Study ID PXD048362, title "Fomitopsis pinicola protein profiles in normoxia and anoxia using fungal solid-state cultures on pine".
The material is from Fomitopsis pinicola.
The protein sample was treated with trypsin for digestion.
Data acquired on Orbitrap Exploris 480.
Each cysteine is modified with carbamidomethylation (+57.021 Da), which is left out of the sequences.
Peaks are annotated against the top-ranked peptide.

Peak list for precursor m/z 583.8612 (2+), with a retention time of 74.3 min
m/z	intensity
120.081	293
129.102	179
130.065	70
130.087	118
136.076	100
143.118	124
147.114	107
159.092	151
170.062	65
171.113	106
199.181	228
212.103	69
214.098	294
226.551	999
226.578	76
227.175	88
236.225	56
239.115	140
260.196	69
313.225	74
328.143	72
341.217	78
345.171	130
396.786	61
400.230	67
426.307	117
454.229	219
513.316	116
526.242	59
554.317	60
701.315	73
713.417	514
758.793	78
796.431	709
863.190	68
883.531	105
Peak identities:
  147.11 y1
  260.20 y2
  713.42 y6
  883.53 y8
  171.11 b2
  341.22 b4
  129.10 y1-H2O
  130.09 y1-NH3
  143.12 a2
  313.23 a4
  454.23 int. PLNE
Candidate peptides:
1. LGLGIPLNEIK: 99%
Monoisotopic mass: 1165.7071 Da | Mass error: +0.7 ppm | Matched intensity: 29% | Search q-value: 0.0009 | Observed mass: 1165.708 Da | Stretches of unproven order: L1-G2, P6-E9